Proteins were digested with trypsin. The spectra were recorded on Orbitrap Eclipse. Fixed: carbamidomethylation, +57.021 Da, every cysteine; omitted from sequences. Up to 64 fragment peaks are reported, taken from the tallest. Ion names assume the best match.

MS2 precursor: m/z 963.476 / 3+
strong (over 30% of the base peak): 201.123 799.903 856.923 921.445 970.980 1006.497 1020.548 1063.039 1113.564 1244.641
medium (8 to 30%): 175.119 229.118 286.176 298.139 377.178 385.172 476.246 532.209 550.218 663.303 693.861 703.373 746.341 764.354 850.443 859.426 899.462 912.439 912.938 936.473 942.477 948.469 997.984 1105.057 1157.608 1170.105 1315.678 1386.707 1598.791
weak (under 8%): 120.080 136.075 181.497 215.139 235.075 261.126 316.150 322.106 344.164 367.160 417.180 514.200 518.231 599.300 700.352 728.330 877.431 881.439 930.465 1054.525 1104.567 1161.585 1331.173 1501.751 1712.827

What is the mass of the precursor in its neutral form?
By the relation M = (m/z − 1.00728) × 3, M is 2887.406 Da.

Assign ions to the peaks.
1006.497 -> y19++, 1113.564 -> y21++, 799.903 -> y15++, 970.980 -> y18++, 1063.039 -> y20++, 921.445 -> y17++, 1020.548 -> y9, 1244.641 -> y11, 856.923 -> y16++, 201.123 -> a2, 1157.608 -> y10, 1598.791 -> y15, 850.443 -> y7, 1170.105 -> y22++, 175.119 -> y1, 1315.678 -> y12, 1386.707 -> y13, 693.861 -> y13++, 377.178 -> y3, 229.118 -> b2, 476.246 -> y4, 746.341 -> b7-H2O, 912.938 -> y17-NH3++, 550.218 -> b5, 532.209 -> b5-H2O, 703.373 -> y6, 1105.057 -> y21-NH3++, 385.172 -> b4-H2O, 997.984 -> y19-NH3++, 298.139 -> b3-H2O, 859.426 -> b8-H2O, 663.303 -> b6, 948.469 -> b9, 764.354 -> b7, 912.439 -> y17-H2O++, 286.176 -> internal TLA, 930.465 -> b9-H2O, 1501.751 -> y14, 316.150 -> b3, 120.080 -> imm(F), 599.300 -> b6-CH4SO, 1054.525 -> y20-NH3++, 235.075 -> internal SM[+15.9949], 215.139 -> internal LT, 1712.827 -> y16, 1104.567 -> y21-H2O++, 261.126 -> internal M[+15.9949]L, 1161.585 -> y22-NH3++, 877.431 -> b8, 700.352 -> b7-CH4SO, 322.106 -> internal SSM[+15.9949]

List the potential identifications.
DLSSM[+15.9949]LTLAVENPDAASHGIFNIVSDR (0.99)

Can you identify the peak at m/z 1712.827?
The peak at m/z 1712.827 is assigned to y16, which represents the last 16 residues (NPDAASHGIFNIVSDR), charge 1+.

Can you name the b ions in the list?
b2, b3, b5, b6, b7, b8 and b9.